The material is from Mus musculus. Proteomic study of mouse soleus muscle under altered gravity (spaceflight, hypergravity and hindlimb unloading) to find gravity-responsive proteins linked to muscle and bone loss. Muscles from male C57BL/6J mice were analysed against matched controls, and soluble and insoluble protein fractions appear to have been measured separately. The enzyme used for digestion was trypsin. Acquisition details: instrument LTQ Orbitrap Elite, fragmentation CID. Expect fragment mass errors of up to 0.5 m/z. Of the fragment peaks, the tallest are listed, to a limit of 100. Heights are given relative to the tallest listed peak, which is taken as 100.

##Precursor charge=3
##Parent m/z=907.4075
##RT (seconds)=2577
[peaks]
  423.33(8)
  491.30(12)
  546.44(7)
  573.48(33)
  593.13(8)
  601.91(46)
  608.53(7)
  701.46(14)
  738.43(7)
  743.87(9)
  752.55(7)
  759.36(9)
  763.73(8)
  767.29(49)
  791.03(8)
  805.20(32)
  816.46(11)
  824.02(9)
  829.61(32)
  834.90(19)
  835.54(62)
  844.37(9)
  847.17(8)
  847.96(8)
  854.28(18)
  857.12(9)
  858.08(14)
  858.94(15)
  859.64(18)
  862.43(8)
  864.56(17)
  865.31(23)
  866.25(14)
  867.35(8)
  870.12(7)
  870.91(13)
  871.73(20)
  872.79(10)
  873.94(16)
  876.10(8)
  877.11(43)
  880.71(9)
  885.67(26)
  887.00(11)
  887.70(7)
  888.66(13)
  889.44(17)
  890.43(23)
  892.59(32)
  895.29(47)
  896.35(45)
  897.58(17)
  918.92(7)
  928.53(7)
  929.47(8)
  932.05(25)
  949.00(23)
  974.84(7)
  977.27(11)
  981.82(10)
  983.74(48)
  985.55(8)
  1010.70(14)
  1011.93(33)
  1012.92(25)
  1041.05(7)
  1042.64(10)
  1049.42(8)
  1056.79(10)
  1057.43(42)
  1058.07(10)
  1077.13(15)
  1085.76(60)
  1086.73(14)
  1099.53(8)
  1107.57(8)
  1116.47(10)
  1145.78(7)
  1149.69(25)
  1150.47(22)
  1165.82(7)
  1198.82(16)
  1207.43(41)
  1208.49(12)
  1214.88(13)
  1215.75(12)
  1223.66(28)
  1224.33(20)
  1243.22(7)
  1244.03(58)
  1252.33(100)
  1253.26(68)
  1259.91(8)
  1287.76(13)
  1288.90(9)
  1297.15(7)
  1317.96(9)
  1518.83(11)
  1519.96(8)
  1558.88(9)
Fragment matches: 491.30 [y5] | 701.46 [y7] | 1042.64 [y9] | 601.91 [y10^2+] | 932.05 [y16^2+] | 1011.93 [y17^2+] | 1085.76 [y18^2+] | 1149.69 [y19^2+] | 1207.43 [y20^2+] | 805.20 [y20^3+] | 854.28 [y21^3+] | 929.47 [b7] | 1010.70 [b15^2+] | 1252.33 [b20^2+] | 1287.76 [b21^2+] | 858.94 [b21^3+] | 1243.22 [b20-H2O^2+] | 1116.47 [a9]
Top hit: C(cam)FDKFC(cam)ANTC(cam)VDC(cam)RK(cam)PISADAK [possible, 45%]; else C(cam)FDKFC(cam)ANTC(cam)VD(cam)C(cam)RKPISADAK [unlikely, 25%]
Too few site-determining ions to place the modification firmly.
Measured neutral mass: 2719.201 Da